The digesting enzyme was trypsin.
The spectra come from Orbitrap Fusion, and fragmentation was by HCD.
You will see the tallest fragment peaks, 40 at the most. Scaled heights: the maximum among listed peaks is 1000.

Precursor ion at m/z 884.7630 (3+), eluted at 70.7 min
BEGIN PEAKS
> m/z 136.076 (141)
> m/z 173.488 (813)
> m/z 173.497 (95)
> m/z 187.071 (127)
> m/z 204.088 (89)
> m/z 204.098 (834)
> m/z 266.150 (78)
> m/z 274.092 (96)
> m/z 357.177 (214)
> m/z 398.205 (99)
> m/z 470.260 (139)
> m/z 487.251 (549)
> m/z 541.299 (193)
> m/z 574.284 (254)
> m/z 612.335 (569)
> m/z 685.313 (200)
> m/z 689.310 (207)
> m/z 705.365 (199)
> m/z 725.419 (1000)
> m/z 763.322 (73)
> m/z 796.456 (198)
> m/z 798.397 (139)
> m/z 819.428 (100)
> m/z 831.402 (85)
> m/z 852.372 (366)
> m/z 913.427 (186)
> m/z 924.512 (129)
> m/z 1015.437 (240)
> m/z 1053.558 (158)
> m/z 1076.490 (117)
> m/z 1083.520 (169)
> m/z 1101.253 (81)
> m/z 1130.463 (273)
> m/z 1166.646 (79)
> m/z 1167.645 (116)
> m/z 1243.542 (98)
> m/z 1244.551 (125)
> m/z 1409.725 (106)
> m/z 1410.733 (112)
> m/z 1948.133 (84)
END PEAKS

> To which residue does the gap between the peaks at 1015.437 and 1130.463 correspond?
The separation is 115.026, consistent with aspartate (D) at residue mass 115.027.

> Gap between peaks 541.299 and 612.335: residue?
The gap is 71.036, which matches alanine (A), residue mass 71.037.

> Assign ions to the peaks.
[(136.076, "Imm-Y"), (187.071, "y2-NH3"), (204.098, "y2"), (357.177, "b3"), (398.205, "int. PSVN"), (470.260, "b4"), (487.251, "y5"), (541.299, "b5"), (574.284, "y6"), (612.335, "b6"), (689.310, "y7"), (725.419, "b7"), (796.456, "b8"), (852.372, "y8"), (924.512, "b9"), (1015.437, "y9"), (1053.558, "b10"), (1130.463, "y10"), (1166.646, "b11"), (1243.542, "y11"), (1244.551, "y11 isotope"), (1409.725, "b13"), (1410.733, "b13 isotope")]

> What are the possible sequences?
VEQIAAIAQELNELDYYDSPSVNA [0.99]

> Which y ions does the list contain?
y2, y5, y6, y7, y8, y9, y10 and y11.

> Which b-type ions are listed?
b3, b4, b5, b6, b7, b8, b9, b10, b11 and b13.

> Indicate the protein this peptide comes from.
Alpha-actinin-1 (ACTN1, P12814), residues 451 to 474.

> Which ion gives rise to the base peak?
m/z 725.419 = b7; the first 7 residues (VEQIAAI), charge 1+.